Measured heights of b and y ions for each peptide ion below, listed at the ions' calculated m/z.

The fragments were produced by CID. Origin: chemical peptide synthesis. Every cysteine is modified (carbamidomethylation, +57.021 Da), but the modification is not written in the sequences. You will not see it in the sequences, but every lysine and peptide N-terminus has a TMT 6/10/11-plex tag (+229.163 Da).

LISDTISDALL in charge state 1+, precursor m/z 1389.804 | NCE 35
456.338, 700 b2
543.370, 300 b3
658.397, 2800 b4
732.414, 200 y7
759.445, 1300 b5
872.529, 2000 b6
934.473, 200 y9
959.561, 900 b7
1047.557, 300 y10
1074.588, 7402 b8
1145.625, 7998 b9
1258.709, 10000 b10

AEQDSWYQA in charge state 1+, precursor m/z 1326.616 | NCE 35
430.250, 700 b2
558.308, 900 b3
673.335, 7998 b4
760.367, 3000 b5
946.447, 6299 b6
1109.510, 8901 b7
1237.569, 10000 b8

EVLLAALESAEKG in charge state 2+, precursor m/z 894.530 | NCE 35
359.213, 400 b1
425.229, 100 y6^2
433.297, 1801 y2
458.281, 200 b2
552.809, 100 y9^2
562.340, 1400 y3
571.365, 200 b3
609.351, 300 y10^2
633.377, 2200 y4
665.893, 1100 y11^2
684.449, 400 b4
715.427, 300 y12^2
720.409, 5498 y5
755.486, 7300 b5
826.524, 8398 b6
849.452, 5400 y6
857.014, 10000 b12^2
939.608, 3401 b7
962.536, 5400 y7
1033.573, 7900 y8
1068.650, 3799 b8
1155.682, 1400 b9
1226.719, 500 b10
1330.778, 100 y11
1355.762, 1801 b11
1429.846, 100 y12

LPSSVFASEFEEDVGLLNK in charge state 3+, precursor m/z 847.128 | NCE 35
343.254, 2432 b1
358.747, 405 y4^2
376.276, 4324 y1
440.307, 135 b2
490.319, 10000 y2
527.339, 675 b3
558.827, 135 y8^2
603.403, 6619 y3
614.371, 540 b4
623.348, 405 y9^2
696.882, 270 y10^2
713.440, 3377 b5
716.487, 4189 y4
761.404, 811 y11^2
773.508, 7296 y5
804.920, 1081 y12^2
860.508, 1486 b6
872.577, 675 y6
931.545, 2432 b7
987.604, 405 y7
1007.023, 135 y16^2
1018.577, 946 b8
1050.539, 135 y17^2
1099.065, 270 y18^2
1116.646, 675 y8
1147.620, 2297 b9
1245.689, 135 y9
1294.688, 1081 b10
1392.757, 135 y10
1423.731, 405 b11
1552.773, 270 b12
1667.800, 270 b13
1766.869, 270 b14

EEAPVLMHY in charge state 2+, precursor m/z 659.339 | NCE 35
319.140, 2900 y2
359.213, 200 b1
415.715, 200 y7^2
450.181, 900 y3
488.255, 600 b2
559.292, 1300 b3
563.265, 600 y4
568.802, 6001 b8^2
755.414, 2800 b5
759.386, 300 y6
830.423, 300 y7
868.498, 5400 b6
959.466, 100 y8
999.538, 10000 b7

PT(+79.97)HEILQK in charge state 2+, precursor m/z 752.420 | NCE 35
376.276, 3899 y1
504.334, 1200 y2
508.237, 900 b2
564.786, 600 b7^2
589.313, 400 y7^2
617.418, 1899 y3
645.296, 600 b3
730.502, 2800 y4
774.339, 900 b4
859.545, 1700 y5
887.423, 900 b5
996.604, 10000 y6
1000.507, 500 b6
1128.565, 700 b7
1177.618, 400 y7

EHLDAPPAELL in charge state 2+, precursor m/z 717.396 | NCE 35
398.214, 100 b5^2
446.740, 900 b6^2
495.266, 300 b7^2
496.272, 200 b2
530.785, 1300 b8^2
542.318, 300 y5
595.306, 10000 b9^2
609.356, 300 b3
639.371, 3201 y6
651.848, 5098 b10^2
710.408, 200 y7
724.383, 900 b4
795.420, 5098 b5
892.473, 500 b6
1060.562, 300 b8
1189.605, 300 b9

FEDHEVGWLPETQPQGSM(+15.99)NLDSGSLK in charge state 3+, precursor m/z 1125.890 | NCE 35
376.276, 400 y1
377.239, 100 b1
444.208, 500 b5^2
489.360, 300 y2
493.743, 400 b6^2
506.281, 100 b2
522.253, 1400 b7^2
576.392, 200 y3
615.293, 900 b8^2
621.308, 900 b3
633.413, 700 y4
671.835, 1801 b9^2
720.445, 2300 y5
758.367, 1700 b4
784.883, 400 b11^2
789.903, 5601 y13^2
835.472, 2200 y6
853.933, 300 y14^2
887.410, 800 b5
899.436, 800 b13^2
904.456, 300 y15^2
948.556, 600 y7
986.478, 1500 b6
1011.992, 700 b15^2
1017.504, 10000 y17^2
1040.502, 300 b16^2
1043.500, 700 b7
1062.599, 800 y8
1074.046, 2500 y18^2
1084.018, 200 b17^2
1157.536, 200 b18^2
1167.086, 200 y19^2
1195.597, 200 y20^2
1209.635, 400 y9
1214.557, 600 b19^2
1229.579, 2600 b8
1245.131, 200 y21^2
1271.099, 1100 b20^2
1296.667, 700 y10
1309.652, 100 y22^2
1328.613, 1801 b21^2
1342.663, 9600 b9
1353.688, 1500 y11
1372.129, 500 b22^2
1378.182, 800 y23^2
1400.640, 200 b23^2
1435.695, 400 y24^2
1444.156, 200 b24^2
1481.747, 200 y12
1500.216, 800 y25^2
1500.698, 300 b25^2
1568.758, 700 b11
1578.799, 5601 y13
1669.806, 300 b12
1706.858, 300 y14
1797.865, 2400 b13
1807.906, 300 y15